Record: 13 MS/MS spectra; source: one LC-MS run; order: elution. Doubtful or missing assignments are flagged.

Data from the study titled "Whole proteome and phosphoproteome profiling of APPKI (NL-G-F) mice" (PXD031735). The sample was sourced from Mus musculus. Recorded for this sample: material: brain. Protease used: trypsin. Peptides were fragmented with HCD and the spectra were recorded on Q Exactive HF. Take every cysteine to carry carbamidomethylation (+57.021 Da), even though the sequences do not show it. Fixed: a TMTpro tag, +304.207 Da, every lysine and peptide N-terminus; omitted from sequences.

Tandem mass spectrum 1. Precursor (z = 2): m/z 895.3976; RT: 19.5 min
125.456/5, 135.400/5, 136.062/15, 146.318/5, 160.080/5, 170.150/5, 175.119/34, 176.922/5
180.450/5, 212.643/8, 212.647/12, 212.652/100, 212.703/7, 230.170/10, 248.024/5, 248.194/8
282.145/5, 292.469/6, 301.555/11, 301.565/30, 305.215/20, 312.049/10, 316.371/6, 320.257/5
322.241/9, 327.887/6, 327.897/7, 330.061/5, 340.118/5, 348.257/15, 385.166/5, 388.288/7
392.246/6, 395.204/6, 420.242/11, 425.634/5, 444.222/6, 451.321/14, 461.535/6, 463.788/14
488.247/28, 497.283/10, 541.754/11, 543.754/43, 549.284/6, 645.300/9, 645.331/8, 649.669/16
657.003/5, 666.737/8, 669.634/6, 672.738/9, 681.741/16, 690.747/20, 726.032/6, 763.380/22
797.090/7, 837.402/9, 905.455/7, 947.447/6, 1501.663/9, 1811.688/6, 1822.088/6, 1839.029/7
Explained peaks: 175.119 [y1], 488.247 [y4], 420.242 [b1], 549.284 [b2], 763.380 [b4], 905.455 [b6], 392.246 [a1], 305.215 [intact tag]
Candidate peptides:
  DEVDAAEST(+79.97)PTDR (confidence 70%)
  DEVDAAES(+79.97)TPTDR (confidence 30%)
Same sequence; the site is what is uncertain.

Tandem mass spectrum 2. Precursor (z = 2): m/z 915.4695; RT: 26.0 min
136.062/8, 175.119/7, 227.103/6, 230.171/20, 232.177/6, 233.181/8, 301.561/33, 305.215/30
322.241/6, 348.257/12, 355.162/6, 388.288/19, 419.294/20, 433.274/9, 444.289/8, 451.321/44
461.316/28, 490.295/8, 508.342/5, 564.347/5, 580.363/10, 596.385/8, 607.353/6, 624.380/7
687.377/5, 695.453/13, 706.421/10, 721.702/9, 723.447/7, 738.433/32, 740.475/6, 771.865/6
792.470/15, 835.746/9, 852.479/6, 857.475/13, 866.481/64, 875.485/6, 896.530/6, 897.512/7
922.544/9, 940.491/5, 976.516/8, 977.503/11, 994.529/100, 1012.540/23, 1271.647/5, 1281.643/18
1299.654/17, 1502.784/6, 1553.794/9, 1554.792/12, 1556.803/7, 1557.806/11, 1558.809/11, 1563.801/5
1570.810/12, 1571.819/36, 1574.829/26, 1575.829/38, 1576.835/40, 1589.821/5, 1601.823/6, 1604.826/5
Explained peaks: 451.321 [y1], 580.363 [y2], 738.433 [y4], 940.491 [y6], 461.316 [b1], 624.380 [b2], 723.447 [b3], 1271.647 [y9-H3PO4], 607.353 [b2-NH3], 706.421 [b3-NH3], 792.470 [b4-H3PO4], 994.529 [b6-H3PO4], 1281.643 [b9-H3PO4], 596.385 [a2], 695.453 [a3], 866.481 [precursor-H3PO4++], 305.215 [intact tag]
Candidate peptides:
  RYVS(+79.97)SDGTEK (confidence 90%)
PTMs: phosphorylation on S4
Formula: C63[13C]14H127N16[15N]4O28P
Matched intensity: 42%

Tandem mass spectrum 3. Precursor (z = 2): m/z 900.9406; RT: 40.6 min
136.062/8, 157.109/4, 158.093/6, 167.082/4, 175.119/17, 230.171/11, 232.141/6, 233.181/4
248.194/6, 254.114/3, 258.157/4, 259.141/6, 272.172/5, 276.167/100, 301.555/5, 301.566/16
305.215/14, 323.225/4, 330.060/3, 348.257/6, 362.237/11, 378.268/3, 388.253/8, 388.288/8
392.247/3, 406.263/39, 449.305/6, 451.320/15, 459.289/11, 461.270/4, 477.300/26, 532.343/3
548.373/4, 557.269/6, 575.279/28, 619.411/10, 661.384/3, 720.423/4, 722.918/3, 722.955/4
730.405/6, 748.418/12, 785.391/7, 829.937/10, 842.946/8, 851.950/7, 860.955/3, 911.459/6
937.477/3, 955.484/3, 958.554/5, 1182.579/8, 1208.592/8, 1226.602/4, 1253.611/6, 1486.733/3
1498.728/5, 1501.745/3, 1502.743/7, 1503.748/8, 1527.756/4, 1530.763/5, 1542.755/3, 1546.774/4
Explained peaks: 175.119 [y1], 276.167 [y2], 575.279 [y5], 406.263 [b1], 477.300 [b2], 661.384 [b4], 748.418 [b5], 958.554 [b7], 1226.602 [b9], 157.109 [y1-H2O], 158.093 [y1-NH3], 258.157 [y2-H2O], 259.141 [y2-NH3], 557.269 [y5-H2O], 955.484 [y9-H3PO4], 459.289 [b2-H2O], 730.405 [b5-H2O], 1208.592 [b9-H2O], 378.268 [a1], 449.305 [a2], 720.423 [a5], 851.950 [precursor-H3PO4++], 305.215 [intact tag]
Candidate peptides:
  TAPSSPLTS(+79.97)PSDTR (confidence 90%)
  TAPSSPLT(+79.97)SPSDTR (confidence 5%)
Same sequence; the site is what is uncertain.
PTMs: phosphorylation on S9
Formula: C66[13C]7H123N18[15N]2O30P
Matched intensity: 57%

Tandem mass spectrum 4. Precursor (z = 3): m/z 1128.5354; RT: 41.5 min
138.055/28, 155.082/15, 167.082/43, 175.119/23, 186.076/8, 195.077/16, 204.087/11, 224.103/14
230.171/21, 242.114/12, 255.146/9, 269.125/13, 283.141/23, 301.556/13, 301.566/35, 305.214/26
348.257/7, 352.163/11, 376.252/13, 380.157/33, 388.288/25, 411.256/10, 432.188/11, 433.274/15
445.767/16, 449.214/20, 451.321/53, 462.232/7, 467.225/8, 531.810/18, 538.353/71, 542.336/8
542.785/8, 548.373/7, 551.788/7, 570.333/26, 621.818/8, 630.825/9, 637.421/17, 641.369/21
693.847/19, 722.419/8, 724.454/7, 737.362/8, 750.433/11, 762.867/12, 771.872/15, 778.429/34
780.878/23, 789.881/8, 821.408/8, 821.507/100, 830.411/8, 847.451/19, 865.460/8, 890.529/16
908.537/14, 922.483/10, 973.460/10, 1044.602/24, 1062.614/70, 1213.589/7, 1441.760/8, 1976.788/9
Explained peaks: 451.321 [y1], 538.353 [y2], 637.421 [y3], 724.454 [y4], 821.507 [y5], 411.256 [y5++], 908.537 [y6], 1062.614 [y8], 531.810 [y8++], 433.274 [b2], 570.333 [b3], 641.369 [b4], 778.429 [b5], 865.460 [b6], 922.483 [b7], 890.529 [y6-H2O], 445.767 [y6-H2O++], 1044.602 [y8-H2O], 847.451 [b6-H2O], 551.788 [b9-H3PO4++], 630.825 [b11-H3PO4++], 789.881 [b15-H3PO4++], 542.336 [a3], 750.433 [a5], 155.082 [GP internal], 224.103 [SGP-H2O internal], 242.114 [SGP internal], 283.141 [PGQ internal], 305.214 [intact tag]
Candidate peptides:
  GAHAHSGPT(+79.97)SAGSSSVPS(+79.97)PGQPGSPSVSK (confidence 75%)
  GAHAHSGPTS(+79.97)AGSSSVPS(+79.97)PGQPGSPSVSK (confidence 10%)
Same sequence; the site is what is uncertain.

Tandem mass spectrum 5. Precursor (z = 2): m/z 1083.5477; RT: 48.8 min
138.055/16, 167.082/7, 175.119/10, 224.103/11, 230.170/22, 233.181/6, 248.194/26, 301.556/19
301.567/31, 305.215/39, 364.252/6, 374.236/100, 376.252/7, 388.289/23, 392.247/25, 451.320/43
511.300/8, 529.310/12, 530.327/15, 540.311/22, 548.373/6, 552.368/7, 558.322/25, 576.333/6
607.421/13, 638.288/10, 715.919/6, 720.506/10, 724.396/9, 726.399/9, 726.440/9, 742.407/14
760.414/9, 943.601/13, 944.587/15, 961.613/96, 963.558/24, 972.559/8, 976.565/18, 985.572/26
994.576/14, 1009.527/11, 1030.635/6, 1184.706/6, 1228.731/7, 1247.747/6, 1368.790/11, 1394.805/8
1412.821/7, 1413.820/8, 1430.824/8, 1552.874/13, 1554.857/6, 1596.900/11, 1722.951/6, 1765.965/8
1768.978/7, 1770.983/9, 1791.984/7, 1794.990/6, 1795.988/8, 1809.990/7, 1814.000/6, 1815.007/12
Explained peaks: 451.320 [y1], 607.421 [y2], 720.506 [y3], 961.613 [y6], 943.601 [y6-H2O], 944.587 [y6-NH3], 1030.635 [y7-H3PO4], 1228.731 [y9-H3PO4], 1412.821 [y11-H3PO4], 1596.900 [y13-H3PO4], 558.322 [b3-H3PO4], 638.288 [b3-H2O], 742.407 [b5-H3PO4], 511.300 [PGSLR internal], 305.215 [intact tag], 1413.820 [y11-H3PO4 isotope]
Candidate peptides:
  S(+79.97)PSPSPTS(+79.97)PGSLRK (confidence 90%)
  SPS(+79.97)PSPTS(+79.97)PGSLRK (confidence 5%)
Same sequence; the site is what is uncertain.
PTMs: phosphorylation on S1 and phosphorylation on S8
Formula: C75[13C]14H152N20[15N]4O33P2
Matched intensity: 33%

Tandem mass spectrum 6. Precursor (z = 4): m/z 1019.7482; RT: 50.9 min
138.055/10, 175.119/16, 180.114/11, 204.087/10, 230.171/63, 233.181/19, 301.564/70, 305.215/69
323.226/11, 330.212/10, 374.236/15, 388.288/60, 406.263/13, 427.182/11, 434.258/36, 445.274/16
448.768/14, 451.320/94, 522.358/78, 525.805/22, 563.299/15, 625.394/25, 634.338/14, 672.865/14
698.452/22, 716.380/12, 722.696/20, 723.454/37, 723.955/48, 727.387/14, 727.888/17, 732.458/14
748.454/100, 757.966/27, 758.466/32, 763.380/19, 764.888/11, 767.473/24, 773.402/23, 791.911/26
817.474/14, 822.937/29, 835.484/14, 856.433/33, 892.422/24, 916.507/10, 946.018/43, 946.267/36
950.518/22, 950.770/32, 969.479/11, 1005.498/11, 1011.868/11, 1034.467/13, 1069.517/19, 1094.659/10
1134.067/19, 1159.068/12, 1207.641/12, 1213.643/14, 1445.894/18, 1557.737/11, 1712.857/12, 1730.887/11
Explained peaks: 451.320 [y1], 522.358 [y2], 330.212 [y3++], 672.865 [b9++], 716.380 [b10++], 773.402 [b11++], 822.937 [b12++], 448.768 [y6-H3PO4++], 525.805 [y8-H3PO4++], 1557.737 [y13-NH3], 764.888 [b11-NH3++], 305.215 [intact tag]
Candidate peptides:
  NRPETSLNQSNVTTEDM(+15.99)YTNGSPAPGS(+79.97)PAHAK (confidence 85%)
PTMs: oxidation on M17 and phosphorylation on S27
Formula: C155[13C]14H270N45[15N]4O63PS
Matched intensity: 24%

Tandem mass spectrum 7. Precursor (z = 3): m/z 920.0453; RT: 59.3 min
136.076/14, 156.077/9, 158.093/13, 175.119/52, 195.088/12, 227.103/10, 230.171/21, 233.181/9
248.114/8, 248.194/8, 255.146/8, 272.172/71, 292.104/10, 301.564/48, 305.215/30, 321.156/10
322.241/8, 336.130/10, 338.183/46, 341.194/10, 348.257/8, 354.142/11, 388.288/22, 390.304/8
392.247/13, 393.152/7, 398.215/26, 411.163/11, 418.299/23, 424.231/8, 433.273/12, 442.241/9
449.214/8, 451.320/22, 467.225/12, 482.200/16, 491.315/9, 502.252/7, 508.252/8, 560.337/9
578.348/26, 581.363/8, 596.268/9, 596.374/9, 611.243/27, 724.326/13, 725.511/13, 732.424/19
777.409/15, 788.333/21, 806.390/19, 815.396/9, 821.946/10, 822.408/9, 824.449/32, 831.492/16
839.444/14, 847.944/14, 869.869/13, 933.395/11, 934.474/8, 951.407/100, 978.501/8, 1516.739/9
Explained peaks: 175.119 [y1], 338.183 [y2], 467.225 [y3], 596.268 [y4], 951.407 [y7], 418.299 [b1], 581.363 [b2], 824.449 [b4], 158.093 [y1-NH3], 321.156 [y2-NH3], 449.214 [y3-H2O], 933.395 [y7-H2O], 390.304 [a1], 136.076 [imm(Y)], 305.215 [intact tag]
Candidate peptides:
  LYQDTRGSY(+79.97)GS(+79.97)DPEEEEYR (confidence 25%)
  LYQDT(+79.97)RGSYGS(+79.97)DPEEEEYR (confidence 20%)
  LYQDT(+79.97)RGSY(+79.97)GSDPEEEEYR (confidence 15%)
  LYQDTRGS(+79.97)YGS(+79.97)DPEEEEYR (confidence 10%)
Same sequence; the site is what is uncertain.

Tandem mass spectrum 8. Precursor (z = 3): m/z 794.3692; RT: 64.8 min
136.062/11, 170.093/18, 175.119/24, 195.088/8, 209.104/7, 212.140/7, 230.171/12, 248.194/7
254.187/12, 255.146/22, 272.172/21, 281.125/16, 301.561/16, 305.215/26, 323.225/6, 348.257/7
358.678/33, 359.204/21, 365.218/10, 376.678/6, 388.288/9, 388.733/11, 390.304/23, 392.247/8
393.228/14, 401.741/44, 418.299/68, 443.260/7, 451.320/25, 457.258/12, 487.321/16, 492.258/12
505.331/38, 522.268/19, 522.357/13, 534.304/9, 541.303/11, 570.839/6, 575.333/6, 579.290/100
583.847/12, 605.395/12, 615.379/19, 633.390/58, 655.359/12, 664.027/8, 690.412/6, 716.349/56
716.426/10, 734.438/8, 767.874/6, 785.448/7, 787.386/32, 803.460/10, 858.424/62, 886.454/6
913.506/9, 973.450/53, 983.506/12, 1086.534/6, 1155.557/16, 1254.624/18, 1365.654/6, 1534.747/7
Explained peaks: 175.119 [y1], 272.172 [y2], 359.204 [y3], 522.268 [y4], 579.290 [y5], 716.349 [y6], 358.678 [y6++], 787.386 [y7], 858.424 [y8], 973.450 [y9], 1086.534 [y10], 418.299 [b1], 505.331 [b2], 633.390 [b3], 734.438 [b4], 255.146 [y2-NH3], 1155.557 [y11-H3PO4], 1254.624 [y12-H3PO4], 487.321 [b2-H2O], 615.379 [b3-H2O], 716.426 [b4-H2O], 803.460 [b5-H3PO4], 390.304 [a1], 605.395 [a3], 195.088 [HG internal], 209.104 [AH internal], 305.215 [intact tag]
Candidate peptides:
  ISQTS(+79.97)QVS(+79.97)IDAAHGYSPR (confidence 98%)
PTMs: phosphorylation on S5 and phosphorylation on S8
Formula: C89[13C]7H156N26[15N]2O38P2
Matched intensity: 66%

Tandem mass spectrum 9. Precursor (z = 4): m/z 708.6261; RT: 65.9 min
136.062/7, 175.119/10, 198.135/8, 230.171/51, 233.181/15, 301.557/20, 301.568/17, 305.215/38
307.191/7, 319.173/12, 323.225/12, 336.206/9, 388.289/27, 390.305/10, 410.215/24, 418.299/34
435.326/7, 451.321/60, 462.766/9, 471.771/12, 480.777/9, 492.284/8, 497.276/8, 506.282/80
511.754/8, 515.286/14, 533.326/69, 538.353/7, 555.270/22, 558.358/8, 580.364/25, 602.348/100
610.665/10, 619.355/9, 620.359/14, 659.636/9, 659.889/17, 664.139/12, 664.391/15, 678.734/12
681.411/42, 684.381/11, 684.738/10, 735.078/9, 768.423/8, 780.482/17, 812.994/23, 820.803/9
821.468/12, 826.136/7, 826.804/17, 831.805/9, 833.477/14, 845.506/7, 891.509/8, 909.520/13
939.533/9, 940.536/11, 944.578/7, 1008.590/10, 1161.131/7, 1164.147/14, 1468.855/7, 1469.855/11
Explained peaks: 451.321 [y1], 580.364 [y2], 681.411 [y3], 780.482 [y4], 909.520 [y5], 1008.590 [y6], 812.994 [y9++], 418.299 [b1], 533.326 [b2], 620.359 [b3], 664.391 [y3-NH3], 891.509 [y5-H2O], 602.348 [b3-H2O], 471.771 [b6-H3PO4++], 511.754 [b6-H2O++], 555.270 [b7-H3PO4++], 390.305 [a1], 845.506 [PSKVE internal], 944.578 [PSKVEV internal], 305.215 [intact tag]
Candidate peptides:
  LDSPS(+79.97)RS(+79.97)PSKVEVTEK (confidence 70%)
  LDS(+79.97)PSRS(+79.97)PSKVEVTEK (confidence 15%)
  LDSPSRS(+79.97)PS(+79.97)KVEVTEK (confidence 5%)
Same sequence; the site is what is uncertain.

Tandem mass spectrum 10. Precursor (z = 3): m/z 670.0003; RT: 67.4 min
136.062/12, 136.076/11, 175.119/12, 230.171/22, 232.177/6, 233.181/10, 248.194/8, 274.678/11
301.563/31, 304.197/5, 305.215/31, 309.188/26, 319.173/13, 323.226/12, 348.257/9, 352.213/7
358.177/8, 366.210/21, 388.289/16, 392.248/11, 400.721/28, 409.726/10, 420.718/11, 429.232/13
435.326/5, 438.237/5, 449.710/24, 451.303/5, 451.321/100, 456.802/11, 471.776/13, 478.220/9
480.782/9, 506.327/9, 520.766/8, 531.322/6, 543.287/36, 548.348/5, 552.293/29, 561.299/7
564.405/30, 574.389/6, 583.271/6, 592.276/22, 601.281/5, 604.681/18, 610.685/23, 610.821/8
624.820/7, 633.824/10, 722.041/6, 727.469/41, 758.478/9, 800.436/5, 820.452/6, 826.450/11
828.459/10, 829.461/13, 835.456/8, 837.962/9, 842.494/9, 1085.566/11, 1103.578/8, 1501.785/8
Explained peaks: 451.321 [y1], 564.405 [y2], 727.469 [y3], 842.494 [y4], 392.248 [b1], 548.348 [b2], 274.678 [b2++], 358.177 [b3++], 531.322 [b2-NH3], 309.188 [b3-H3PO4++], 366.210 [b4-H3PO4++], 449.710 [b5-H3PO4++], 478.220 [b6-H3PO4++], 592.276 [b8-H3PO4++], 136.076 [imm(Y)], 305.215 [intact tag]
Candidate peptides:
  SRS(+79.97)NS(+79.97)GLDYIK (confidence 95%)
PTMs: phosphorylation on S3 and phosphorylation on S5
Formula: C68[13C]14H138N18[15N]4O31P2
Matched intensity: 40%

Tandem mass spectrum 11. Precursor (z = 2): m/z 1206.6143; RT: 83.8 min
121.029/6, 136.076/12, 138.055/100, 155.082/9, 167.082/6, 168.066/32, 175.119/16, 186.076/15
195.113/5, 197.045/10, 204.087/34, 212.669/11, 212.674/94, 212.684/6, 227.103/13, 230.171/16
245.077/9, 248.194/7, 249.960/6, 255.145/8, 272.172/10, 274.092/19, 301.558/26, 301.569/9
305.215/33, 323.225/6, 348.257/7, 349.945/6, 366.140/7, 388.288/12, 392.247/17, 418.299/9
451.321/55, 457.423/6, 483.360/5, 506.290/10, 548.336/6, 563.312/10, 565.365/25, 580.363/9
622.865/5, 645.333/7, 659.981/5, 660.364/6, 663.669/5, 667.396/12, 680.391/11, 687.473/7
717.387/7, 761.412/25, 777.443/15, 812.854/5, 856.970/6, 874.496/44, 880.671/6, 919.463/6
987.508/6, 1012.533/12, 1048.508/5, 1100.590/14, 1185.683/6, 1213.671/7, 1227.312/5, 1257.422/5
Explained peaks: 451.321 [y1], 565.365 [y2], 680.391 [y3], 777.443 [y4], 874.496 [y5], 392.247 [b1], 506.290 [b2], 563.312 [b3], 660.364 [b4], 761.412 [b5], 987.508 [b7], 1100.590 [b8], 1213.671 [b9], 548.336 [y2-NH3], 1185.683 [a9], 305.215 [intact tag]
Candidate peptides:
  SNGPTPELLASS(+79.97)PPDNK (confidence 65%)
  SNGPTPELLAS(+79.97)SPPDNK (confidence 25%)
Same sequence; the site is what is uncertain.

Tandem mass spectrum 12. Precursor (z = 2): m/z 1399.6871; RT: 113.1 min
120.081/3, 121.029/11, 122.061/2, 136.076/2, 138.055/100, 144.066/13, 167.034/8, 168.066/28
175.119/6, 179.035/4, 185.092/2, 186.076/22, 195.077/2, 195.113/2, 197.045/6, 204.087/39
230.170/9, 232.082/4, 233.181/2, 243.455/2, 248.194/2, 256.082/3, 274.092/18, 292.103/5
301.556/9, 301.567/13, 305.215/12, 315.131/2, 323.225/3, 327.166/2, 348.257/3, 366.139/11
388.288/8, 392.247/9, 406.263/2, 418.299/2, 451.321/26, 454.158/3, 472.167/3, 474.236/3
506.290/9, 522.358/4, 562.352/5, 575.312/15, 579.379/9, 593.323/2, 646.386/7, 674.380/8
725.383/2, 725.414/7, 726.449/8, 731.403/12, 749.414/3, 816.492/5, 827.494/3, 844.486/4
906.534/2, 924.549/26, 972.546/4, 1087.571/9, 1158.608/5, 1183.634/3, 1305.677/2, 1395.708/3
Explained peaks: 451.321 [y1], 579.379 [y2], 726.449 [y3], 827.494 [y4], 924.549 [y5], 1183.634 [y8], 1395.708 [y10], 392.247 [b1], 506.290 [b2], 562.352 [y2-NH3], 906.534 [y5-H2O], 575.312 [b3-H3PO4], 674.380 [b4-H3PO4], 731.403 [b5-H3PO4], 844.486 [b6-H3PO4], 972.546 [b7-H3PO4], 1087.571 [b8-H3PO4], 1158.608 [b9-H3PO4], 1305.677 [b10-H3PO4], 315.131 [QDA internal], 472.167 [PDGSD internal], 474.236 [PTFQ internal], 120.081 [imm(F)], 305.215 [intact tag]
Candidate peptides:
  SNS(+79.97)VGIQDAFPDGSDPTFQK (confidence 99%)
PTMs: phosphorylation on S3
Formula: C107[13C]14H187N26[15N]4O43P
Matched intensity: 33%

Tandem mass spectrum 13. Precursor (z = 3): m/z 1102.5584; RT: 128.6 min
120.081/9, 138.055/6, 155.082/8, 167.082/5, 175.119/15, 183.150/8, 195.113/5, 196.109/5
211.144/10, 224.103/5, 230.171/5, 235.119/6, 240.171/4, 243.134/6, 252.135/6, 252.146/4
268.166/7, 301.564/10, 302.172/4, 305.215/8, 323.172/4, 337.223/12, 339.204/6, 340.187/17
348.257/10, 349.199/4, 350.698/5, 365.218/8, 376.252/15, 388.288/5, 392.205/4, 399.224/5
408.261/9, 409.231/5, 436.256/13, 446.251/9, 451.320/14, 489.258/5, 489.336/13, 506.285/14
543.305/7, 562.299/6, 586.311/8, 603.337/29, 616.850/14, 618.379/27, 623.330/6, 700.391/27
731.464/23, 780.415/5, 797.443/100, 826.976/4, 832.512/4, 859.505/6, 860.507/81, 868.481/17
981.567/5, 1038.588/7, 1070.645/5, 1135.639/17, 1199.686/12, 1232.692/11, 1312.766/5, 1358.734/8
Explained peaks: 175.119 [y1], 409.231 [y3], 506.285 [y4], 603.337 [y5], 302.172 [y5++], 700.391 [y6], 350.698 [y6++], 797.443 [y7], 399.224 [y7++], 868.481 [y8], 981.567 [y9], 1038.588 [y10], 1135.639 [y11], 1232.692 [y12], 616.850 [y12++], 376.252 [b1], 489.336 [b2], 618.379 [b3], 731.464 [b4], 860.507 [b5], 1070.645 [b7], 1199.686 [b8], 1312.766 [b9], 392.205 [y3-NH3], 489.258 [y4-NH3], 586.311 [y5-NH3], 780.415 [y7-NH3], 1358.734 [y14-H3PO4], 348.257 [a1], 832.512 [a5], 155.082 [PG internal], 183.150 [PL-CO internal], 195.113 [PP internal], 211.144 [PL internal], 235.119 [PH internal], 243.134 [LE internal], 252.135 [PPG internal], 268.166 [PGL internal], 339.204 [PGLA internal], 340.187 [LEP internal], 365.218 [PPGL internal], 436.256 [PPGLA internal], 623.330 [PPPPPH internal], 305.215 [intact tag]
Candidate peptides:
  ALELEPLELEGS(+79.97)LAGS(+79.97)PPGLAPPPPPHR (confidence 99%)
PTMs: phosphorylation on S12 and phosphorylation on S16
Formula: C137[13C]7H232N34[15N]2O48P2
Matched intensity: 82%